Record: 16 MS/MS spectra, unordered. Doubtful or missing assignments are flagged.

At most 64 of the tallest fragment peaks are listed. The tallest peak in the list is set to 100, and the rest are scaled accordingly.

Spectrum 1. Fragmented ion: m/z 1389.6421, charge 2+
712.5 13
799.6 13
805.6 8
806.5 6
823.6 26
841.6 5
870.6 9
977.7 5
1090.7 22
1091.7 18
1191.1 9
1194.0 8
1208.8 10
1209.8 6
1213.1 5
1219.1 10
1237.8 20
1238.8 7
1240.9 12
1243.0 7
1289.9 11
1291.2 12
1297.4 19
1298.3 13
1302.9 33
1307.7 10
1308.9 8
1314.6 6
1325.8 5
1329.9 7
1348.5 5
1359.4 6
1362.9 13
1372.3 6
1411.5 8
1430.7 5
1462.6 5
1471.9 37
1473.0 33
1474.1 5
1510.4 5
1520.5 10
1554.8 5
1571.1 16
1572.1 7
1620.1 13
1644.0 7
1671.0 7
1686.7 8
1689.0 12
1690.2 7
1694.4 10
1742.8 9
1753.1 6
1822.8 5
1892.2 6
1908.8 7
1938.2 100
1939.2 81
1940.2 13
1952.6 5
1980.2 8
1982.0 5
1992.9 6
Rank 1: SGTFFETAPGNVVSFFGYASPSSYMK
Chance of being right: 0.90
Elemental formula: C129H180N28O39S
Bond coverage: 9 of 25
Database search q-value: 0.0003
Order not shown by the fragments: S1-F4, F5-A8, P9-V12, S14-F15, G17-Y18, P21-K26
Peak assignments:
712.5	y6
799.6	y7
823.6	b8-H2O
841.6	b8
870.6	y8
977.7	b10-H2O
1090.7	y10
1194.0	y22++
1208.8	b12
1209.8	b12 isotope
1237.8	y11
1238.8	y11 isotope
1289.9	b13-H2O
1307.7	b13
1308.9	b13 isotope
1471.9	y13
1473.0	y13 isotope
1571.1	y14
1572.1	y14 isotope
1671.0	b16-H2O
1689.0	b16
1892.2	b18-NH3
1938.2	y18
1939.2	y18 isotope
1980.2	b19

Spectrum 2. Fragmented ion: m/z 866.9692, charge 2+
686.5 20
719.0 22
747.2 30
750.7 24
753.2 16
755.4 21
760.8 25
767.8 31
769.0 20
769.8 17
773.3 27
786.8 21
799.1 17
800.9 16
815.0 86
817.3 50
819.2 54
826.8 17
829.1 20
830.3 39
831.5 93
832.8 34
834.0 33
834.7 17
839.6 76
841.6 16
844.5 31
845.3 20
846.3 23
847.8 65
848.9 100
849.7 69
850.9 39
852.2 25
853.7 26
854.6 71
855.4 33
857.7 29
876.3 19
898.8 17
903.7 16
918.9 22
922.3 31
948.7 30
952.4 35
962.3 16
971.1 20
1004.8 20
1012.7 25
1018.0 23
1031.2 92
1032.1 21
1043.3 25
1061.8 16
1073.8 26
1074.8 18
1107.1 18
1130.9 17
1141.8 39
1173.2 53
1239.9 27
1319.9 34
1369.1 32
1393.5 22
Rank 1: AKVDFVLETHVEAFK
Chance of being right: 0.90
Elemental formula: C81H125N19O23
Bond coverage: 6 of 14
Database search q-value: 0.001
Order not shown by the fragments: A1-K2, V3-D4, F5-V6, L7-E8, T9-V11, A13-K15
Peak assignments:
767.8	y13++
831.5	y7
1073.8	y9
1074.8	y9 isotope
1239.9	b11
1319.9	y11
1369.1	b12

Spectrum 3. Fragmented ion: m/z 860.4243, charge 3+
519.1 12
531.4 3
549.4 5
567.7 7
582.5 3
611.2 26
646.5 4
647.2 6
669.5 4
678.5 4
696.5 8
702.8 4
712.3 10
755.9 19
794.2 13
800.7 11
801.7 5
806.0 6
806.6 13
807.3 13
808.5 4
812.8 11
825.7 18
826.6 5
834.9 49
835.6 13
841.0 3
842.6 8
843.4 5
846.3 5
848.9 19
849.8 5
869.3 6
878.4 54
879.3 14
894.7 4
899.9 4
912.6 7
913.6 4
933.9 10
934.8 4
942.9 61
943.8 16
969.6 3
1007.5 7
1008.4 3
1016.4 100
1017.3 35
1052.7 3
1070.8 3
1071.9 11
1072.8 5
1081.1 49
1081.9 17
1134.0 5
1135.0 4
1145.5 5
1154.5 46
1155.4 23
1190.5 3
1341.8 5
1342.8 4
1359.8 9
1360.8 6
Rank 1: GSQFEFESGTSMASPHVTGVAALLR
Chance of being right: 0.99
Elemental formula: C112H175N31O37S
Bond coverage: 13 of 24
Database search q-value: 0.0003
Order not shown by the fragments: G1-S2, F4-E5, T10-S11, S14-P15, T18-R25
Peak assignments:
519.1	y10++
549.4	b5
611.2	y12++
646.5	y13++
712.3	y14++
800.7	y8
801.7	y8 isotope
806.0	y16++
807.3	b7-H2O
808.5	b7-H2O isotope
812.8	y23+++
834.9	y17++
841.0	b16++
878.4	y18++
942.9	y19++
1016.4	y20++
1154.5	y22++

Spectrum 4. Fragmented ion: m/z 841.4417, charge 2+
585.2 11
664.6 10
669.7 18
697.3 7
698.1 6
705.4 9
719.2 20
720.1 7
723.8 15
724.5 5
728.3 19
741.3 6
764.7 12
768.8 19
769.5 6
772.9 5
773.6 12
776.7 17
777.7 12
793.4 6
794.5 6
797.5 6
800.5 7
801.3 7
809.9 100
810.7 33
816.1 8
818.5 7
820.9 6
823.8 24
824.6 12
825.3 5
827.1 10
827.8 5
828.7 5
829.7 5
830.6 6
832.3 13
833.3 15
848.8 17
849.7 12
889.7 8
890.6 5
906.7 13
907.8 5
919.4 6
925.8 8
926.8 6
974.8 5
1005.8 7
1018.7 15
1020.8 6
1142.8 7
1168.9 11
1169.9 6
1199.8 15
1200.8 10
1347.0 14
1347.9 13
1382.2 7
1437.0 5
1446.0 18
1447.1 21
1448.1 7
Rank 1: HVVFGHVLEGM[+15.9949]DVVK
Chance of being right: 0.99
Elemental formula: C76H120N20O21S
Bond coverage: 10 of 14
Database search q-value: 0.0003
Order not shown by the fragments: H1-V2, V3-F4, G10-D12
Peak assignments:
664.6	y6
669.7	b12++
719.2	b13++
723.8	y13++
768.8	b14++
776.7	b7
889.7	b8
890.6	b8 isotope
906.7	y8
907.8	y8 isotope
1005.8	y9
1018.7	b9
1142.8	y10
1199.8	y11
1200.8	y11 isotope
1437.0	b13
1446.0	y13

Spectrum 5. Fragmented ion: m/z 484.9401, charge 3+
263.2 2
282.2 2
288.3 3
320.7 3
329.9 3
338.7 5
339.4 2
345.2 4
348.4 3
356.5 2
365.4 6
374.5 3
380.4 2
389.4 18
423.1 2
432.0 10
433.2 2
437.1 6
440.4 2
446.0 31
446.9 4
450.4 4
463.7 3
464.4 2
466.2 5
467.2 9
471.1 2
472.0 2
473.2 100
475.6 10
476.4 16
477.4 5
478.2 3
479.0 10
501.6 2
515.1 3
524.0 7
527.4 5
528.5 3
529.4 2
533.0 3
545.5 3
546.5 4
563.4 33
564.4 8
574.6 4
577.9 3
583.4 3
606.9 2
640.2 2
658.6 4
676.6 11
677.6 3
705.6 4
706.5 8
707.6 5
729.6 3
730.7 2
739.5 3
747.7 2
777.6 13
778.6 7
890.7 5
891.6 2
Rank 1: TDKFTLALSSTLR
Chance of being right: 0.99
Elemental formula: C64H109N17O21
Bond coverage: 6 of 12
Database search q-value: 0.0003
Order not shown by the fragments: T1-L6, L12-R13
Peak assignments:
288.3	y2
374.5	y7++
389.4	y3
446.0	b8++
476.4	y4
477.4	y4 isotope
479.0	parent-H2O+++
533.0	b10++
563.4	y5
564.4	y5 isotope
583.4	b11++
676.6	y6 or y12++
706.5	b6
777.6	b7
778.6	b7 isotope
890.7	b8
891.6	b8 isotope

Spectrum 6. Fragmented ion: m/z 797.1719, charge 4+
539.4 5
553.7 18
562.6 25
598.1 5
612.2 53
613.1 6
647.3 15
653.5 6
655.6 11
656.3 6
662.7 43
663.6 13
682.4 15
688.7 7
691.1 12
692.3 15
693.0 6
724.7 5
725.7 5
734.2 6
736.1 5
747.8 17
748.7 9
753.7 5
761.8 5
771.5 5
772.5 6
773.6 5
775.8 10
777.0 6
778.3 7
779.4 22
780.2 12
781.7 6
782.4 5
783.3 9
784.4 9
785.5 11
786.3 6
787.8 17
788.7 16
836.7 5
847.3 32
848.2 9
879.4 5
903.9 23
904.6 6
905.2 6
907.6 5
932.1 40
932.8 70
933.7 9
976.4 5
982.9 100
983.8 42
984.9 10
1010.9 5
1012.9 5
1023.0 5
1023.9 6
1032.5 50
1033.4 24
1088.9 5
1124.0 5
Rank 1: KSHAEGLLSSLVTGLQDFQTVTDKESVAPK
Chance of being right: 0.90
Elemental formula: C139H229N37O48
Bond coverage: 6 of 29
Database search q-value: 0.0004
Order not shown by the fragments: K1-L8, S9-L11, Q16-K30
Peak assignments:
562.6	b11++
655.6	y18+++
662.7	b13++
691.1	b14++
747.8	b15++
784.4	y22+++
847.3	y15++
903.9	y16++
932.1	y17++
982.9	y18++
1032.5	y19++

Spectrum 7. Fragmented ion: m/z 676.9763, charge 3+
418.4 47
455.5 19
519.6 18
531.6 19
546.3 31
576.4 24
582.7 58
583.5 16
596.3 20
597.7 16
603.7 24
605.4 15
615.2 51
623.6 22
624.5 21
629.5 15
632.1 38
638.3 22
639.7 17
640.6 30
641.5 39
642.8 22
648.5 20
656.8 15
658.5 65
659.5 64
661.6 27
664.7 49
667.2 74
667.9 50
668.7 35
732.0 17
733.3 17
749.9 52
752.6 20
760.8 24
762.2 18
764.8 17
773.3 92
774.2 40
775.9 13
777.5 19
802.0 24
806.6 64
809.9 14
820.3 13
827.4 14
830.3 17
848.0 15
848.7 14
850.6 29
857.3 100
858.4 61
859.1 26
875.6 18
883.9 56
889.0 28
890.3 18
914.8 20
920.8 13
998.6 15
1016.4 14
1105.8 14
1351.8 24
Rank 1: DSGC[+57.0215]AGGFYTYTAFITAAR
Chance of being right: 0.90
Elemental formula: C90H129N23O29S
Bond coverage: 8 of 18
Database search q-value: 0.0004
Order not shown by the fragments: D1-G7, Y9-T10, T12-A13, A17-R19
Peak assignments:
418.4	y4
531.6	y5
605.4	b7
632.1	b12-H2O++
639.7	y11++
661.6	y6-NH3
749.9	b14++
806.6	b15++
848.0	b16-H2O++
850.6	y8
857.3	b16++
1016.4	b10
1351.8	b13

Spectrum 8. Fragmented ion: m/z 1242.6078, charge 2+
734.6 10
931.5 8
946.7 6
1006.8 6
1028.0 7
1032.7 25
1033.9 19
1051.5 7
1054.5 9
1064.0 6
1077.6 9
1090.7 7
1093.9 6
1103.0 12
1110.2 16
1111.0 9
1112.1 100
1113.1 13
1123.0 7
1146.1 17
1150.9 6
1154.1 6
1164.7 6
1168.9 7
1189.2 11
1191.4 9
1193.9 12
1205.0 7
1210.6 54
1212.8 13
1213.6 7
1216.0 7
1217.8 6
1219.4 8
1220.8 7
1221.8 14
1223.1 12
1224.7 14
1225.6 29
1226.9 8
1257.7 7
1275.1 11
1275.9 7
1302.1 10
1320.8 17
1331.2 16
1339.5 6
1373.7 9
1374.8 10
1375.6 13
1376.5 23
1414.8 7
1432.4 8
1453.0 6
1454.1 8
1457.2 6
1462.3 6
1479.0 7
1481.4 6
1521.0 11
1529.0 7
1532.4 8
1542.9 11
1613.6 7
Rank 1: VYPEGSSDEFVEISAGDLVVFPK
Chance of being right: 0.60
Peak assignments:
946.7	b9-H2O
1032.7	y10
1033.9	y10 isotope
1210.6	b11
1521.0	y14

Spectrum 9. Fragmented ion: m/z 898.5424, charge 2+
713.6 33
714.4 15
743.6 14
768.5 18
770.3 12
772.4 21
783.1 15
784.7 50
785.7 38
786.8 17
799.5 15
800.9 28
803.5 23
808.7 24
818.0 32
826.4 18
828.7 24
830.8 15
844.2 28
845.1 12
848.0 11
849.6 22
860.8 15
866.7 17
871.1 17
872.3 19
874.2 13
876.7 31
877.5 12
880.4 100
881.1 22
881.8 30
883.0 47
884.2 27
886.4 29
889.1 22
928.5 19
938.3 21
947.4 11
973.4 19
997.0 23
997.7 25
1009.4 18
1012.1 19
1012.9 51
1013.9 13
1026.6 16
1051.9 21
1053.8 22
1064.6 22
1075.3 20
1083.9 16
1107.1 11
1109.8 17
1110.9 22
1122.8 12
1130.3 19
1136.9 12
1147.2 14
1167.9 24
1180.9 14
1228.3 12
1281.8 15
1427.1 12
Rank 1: GAAGLVM[+15.9949]ALVLAPVLGLSK
Chance of being right: 0.90
Elemental formula: C82H146N20O22S
Bond coverage: 6 of 18
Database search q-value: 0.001
Order not shown by the fragments: G1-A3, G4-L5, V6-A8, V10-L11, P13-K19
Peak assignments:
713.6	y7
714.4	y7 isotope
784.7	y8
799.5	y16++
881.8	b10-H2O
997.0	y10
1012.9	b11
1013.9	b11 isotope
1083.9	b12
1109.8	y11
1180.9	b13 or y12
1427.1	y14

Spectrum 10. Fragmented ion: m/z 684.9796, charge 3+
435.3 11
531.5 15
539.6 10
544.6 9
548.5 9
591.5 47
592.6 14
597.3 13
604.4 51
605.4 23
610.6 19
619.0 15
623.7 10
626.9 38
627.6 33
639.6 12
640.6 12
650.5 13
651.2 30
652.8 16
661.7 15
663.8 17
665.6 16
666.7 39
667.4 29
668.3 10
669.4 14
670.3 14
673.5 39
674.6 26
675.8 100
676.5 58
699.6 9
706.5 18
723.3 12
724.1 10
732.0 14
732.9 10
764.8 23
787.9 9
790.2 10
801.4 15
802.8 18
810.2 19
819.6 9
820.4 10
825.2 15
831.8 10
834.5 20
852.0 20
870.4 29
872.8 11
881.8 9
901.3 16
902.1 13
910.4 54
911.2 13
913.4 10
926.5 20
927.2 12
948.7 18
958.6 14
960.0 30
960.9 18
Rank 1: AYGIEHWTFNQDGVMER
Chance of being right: 0.99
Elemental formula: C91H129N25O28S
Bond coverage: 9 of 16
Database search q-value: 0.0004
Order not shown by the fragments: A1-Y2, E5-T8, G13-V14, M15-R17
Peak assignments:
435.3	y3
548.5	y9++
591.5	y5
592.6	y5 isotope
610.6	b10++
706.5	y6
732.0	b12++
810.2	b14++
825.2	y13++
834.5	y7
881.8	y14++
910.4	y15++
948.7	y8
958.6	b8

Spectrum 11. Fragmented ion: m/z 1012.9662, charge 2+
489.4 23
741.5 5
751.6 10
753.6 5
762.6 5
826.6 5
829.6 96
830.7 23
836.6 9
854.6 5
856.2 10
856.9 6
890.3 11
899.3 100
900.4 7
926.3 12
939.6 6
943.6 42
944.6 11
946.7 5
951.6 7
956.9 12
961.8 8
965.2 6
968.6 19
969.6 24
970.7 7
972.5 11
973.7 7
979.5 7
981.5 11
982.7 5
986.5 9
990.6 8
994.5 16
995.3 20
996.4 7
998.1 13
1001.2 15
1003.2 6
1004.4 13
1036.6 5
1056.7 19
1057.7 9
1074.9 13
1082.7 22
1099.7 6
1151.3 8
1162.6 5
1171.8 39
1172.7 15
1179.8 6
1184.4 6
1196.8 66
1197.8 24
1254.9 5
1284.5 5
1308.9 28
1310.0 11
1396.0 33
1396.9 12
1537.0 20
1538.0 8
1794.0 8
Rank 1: LDSWQSHDLNPGADWAGR
Chance of being right: 0.99
Elemental formula: C88H125N27O29
Bond coverage: 12 of 17
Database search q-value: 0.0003
Order not shown by the fragments: S3-W4, P11-D14, W15-A16
Peak assignments:
489.4	y4
753.6	y14-H2O++
762.6	y14++
826.6	a7
829.6	y8
830.7	y8 isotope
836.6	b7-H2O
854.6	b7
890.3	y16-H2O++
899.3	y16++
926.3	b17++
943.6	y9
944.6	y9 isotope
951.6	b8-H2O
956.9	y17++
969.6	b8
970.7	b8 isotope
1004.4	parent-H2O++
1056.7	y10
1057.7	y10 isotope
1082.7	b9
1171.8	y11
1172.7	y11 isotope
1179.8	b10-NH3
1196.8	b10
1197.8	b10 isotope
1308.9	y12
1310.0	y12 isotope
1396.0	y13
1396.9	y13 isotope
1537.0	b14
1538.0	b14 isotope
1794.0	b16

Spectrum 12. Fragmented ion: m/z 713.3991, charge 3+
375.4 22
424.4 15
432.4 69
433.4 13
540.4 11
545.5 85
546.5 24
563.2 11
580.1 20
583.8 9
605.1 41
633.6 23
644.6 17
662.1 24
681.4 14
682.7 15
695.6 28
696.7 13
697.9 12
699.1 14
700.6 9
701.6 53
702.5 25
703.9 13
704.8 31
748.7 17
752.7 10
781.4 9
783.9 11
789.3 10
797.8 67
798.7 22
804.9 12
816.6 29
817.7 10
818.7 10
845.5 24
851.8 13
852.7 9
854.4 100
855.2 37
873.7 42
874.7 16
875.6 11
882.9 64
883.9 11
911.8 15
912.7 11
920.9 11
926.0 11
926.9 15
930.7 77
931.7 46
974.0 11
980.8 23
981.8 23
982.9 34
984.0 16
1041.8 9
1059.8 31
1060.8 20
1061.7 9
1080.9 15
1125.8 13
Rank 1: AVKPVVTGVEVEGGDGVIGSIR
Chance of being right: 0.99
Elemental formula: C93H160N26O31
Bond coverage: 14 of 21
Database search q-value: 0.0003
Order not shown by the fragments: A1-K3, P4-T7, V9-E10, S20-I21
Peak assignments:
375.4	y3
432.4	y4
433.4	y4 isotope
540.4	b11++
545.5	y5
546.5	y5 isotope
580.1	y12++
605.1	b12++
633.6	b13++
644.6	y6
662.1	b14++
695.6	b7
696.7	b7 isotope
701.6	y7
702.5	y7 isotope
752.7	b8
797.8	b17++
816.6	y8
817.7	y8 isotope
854.4	b18++
873.7	y9
874.7	y9 isotope
882.9	b19++
920.9	y19++
930.7	y10
931.7	y10 isotope
980.8	b10
982.9	b21++
1059.8	y11
1060.8	y11 isotope

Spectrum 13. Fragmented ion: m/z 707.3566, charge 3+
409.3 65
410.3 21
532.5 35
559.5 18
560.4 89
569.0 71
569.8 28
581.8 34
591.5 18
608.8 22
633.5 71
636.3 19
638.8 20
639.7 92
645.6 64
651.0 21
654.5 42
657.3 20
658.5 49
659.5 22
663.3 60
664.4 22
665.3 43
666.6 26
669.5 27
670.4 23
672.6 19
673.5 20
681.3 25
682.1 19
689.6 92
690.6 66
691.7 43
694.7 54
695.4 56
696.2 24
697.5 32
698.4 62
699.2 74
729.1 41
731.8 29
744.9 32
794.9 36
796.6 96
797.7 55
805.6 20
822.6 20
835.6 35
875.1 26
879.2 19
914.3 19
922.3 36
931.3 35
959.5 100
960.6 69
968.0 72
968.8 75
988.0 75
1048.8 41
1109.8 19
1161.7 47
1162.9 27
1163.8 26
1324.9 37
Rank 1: VSPSSSLFNELYYTNSAIK
Chance of being right: 0.90
Elemental formula: C96H146N22O32
Bond coverage: 7 of 18
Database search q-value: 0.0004
Order not shown by the fragments: V1-L7, N9-L11, N15-A17, I18-K19
Peak assignments:
532.5	y5
633.5	y6
658.5	b7 or y11++
663.3	b12++
731.8	y12++
794.9	b14++
796.6	y7
797.7	y7 isotope
805.6	b8
931.3	b17++
959.5	y8
960.6	y8 isotope
1161.7	b11
1162.9	b11 isotope
1324.9	b12

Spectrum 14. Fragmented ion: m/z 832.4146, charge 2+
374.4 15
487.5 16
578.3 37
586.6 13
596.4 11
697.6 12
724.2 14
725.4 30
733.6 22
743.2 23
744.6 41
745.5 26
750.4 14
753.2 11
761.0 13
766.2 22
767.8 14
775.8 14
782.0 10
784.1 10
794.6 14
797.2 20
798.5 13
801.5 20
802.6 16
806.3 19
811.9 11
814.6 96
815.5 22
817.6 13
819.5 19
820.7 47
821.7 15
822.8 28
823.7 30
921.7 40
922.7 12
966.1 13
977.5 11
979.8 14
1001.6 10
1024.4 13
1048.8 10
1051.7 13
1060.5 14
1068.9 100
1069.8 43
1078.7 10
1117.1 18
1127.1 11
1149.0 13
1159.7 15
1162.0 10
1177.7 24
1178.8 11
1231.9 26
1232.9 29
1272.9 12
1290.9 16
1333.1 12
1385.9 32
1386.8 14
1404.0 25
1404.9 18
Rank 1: DDTTYFTSFVLINK
Chance of being right: 0.99
Elemental formula: C77H114N16O25
Bond coverage: 10 of 13
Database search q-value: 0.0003
Order not shown by the fragments: D1-T3, N13-K14
Peak assignments:
374.4	y3
487.5	y4
578.3	b5-H2O
586.6	y5
596.4	b5
725.4	b6-H2O
733.6	y6
820.7	y7
821.7	y7 isotope
823.7	parent-H2O++
921.7	y8
922.7	y8 isotope
1051.7	y9-NH3
1068.9	y9
1069.8	y9 isotope
1078.7	b9
1159.7	b10-H2O
1177.7	b10
1178.8	b10 isotope
1231.9	y10
1272.9	b11-H2O
1290.9	b11
1333.1	y11
1385.9	b12-H2O
1386.8	b12-H2O isotope
1404.0	b12
1404.9	b12 isotope

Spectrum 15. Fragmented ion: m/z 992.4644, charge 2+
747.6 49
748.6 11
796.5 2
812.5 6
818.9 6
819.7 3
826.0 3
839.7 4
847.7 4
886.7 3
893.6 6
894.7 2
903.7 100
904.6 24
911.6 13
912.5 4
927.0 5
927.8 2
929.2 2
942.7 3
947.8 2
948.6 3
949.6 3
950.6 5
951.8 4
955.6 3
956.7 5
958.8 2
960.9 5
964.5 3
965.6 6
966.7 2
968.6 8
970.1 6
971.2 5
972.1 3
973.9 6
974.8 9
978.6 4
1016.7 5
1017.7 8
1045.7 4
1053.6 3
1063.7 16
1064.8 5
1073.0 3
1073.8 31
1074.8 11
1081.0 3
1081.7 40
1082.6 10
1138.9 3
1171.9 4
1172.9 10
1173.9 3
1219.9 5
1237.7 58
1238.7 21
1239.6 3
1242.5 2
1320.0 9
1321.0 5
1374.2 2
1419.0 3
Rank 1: DSSFEVM[+15.9949]VGIPNEM[+15.9949]LQR
Chance of being right: 0.90
Elemental formula: C83H134N22O30S2
Bond coverage: 5 of 16
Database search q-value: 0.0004
Order not shown by the fragments: D1-V6, P11-R17
Peak assignments:
812.5	b7
893.6	b8-H2O
894.7	b8-H2O isotope
903.7	y7
904.6	y7 isotope
911.6	b8
912.5	b8 isotope
950.6	b9-H2O
968.6	b9
1016.7	y8
1063.7	b10-H2O
1064.8	b10-H2O isotope
1073.8	y9
1074.8	y9 isotope
1081.7	b10
1082.6	b10 isotope
1172.9	y10
1173.9	y10 isotope
1320.0	y11
1321.0	y11 isotope

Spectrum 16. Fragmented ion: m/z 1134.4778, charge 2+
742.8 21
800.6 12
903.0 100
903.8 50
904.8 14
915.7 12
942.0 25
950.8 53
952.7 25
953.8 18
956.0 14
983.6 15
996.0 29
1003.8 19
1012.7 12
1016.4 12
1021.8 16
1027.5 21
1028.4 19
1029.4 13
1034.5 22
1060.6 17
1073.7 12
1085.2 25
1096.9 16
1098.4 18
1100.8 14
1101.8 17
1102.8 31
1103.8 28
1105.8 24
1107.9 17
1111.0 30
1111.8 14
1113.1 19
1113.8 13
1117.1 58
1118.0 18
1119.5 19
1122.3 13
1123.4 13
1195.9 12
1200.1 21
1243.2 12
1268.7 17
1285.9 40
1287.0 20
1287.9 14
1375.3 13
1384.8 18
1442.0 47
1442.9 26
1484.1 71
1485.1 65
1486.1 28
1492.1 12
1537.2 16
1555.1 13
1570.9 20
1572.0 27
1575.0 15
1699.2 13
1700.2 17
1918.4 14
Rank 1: YDYGAGAEGVWM[+15.9949]YMYSGGFK
Chance of being right: 0.85
Runners-up: YDYGAGAEGVWMYM[+15.9949]YSGGFK, probability 0.05
The fragments leave the site open.
Elemental formula: C105H138N22O31S2
Bond coverage: 6 of 19
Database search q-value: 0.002
Order not shown by the fragments: Y1-A5, G6-A7, W11-M12, Y13-K20
Peak assignments under the best match:
952.7	y8
953.8	y8 isotope
983.6	b10
1268.7	y10-NH3
1285.9	y10
1287.0	y10 isotope
1384.8	y11
1442.0	y12
1442.9	y12 isotope
1570.9	y13
1699.2	y15

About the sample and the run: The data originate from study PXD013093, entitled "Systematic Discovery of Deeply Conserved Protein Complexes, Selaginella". Sample species: Selaginella moellendorffii. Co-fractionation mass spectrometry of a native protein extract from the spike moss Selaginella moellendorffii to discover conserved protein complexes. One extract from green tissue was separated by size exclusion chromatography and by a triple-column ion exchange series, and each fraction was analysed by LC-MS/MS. The proteins had been digested by trypsin. Measurements were performed with Orbitrap Fusion Lumos as the instrument. The fragment scans are low resolution (about ±0.5 m/z).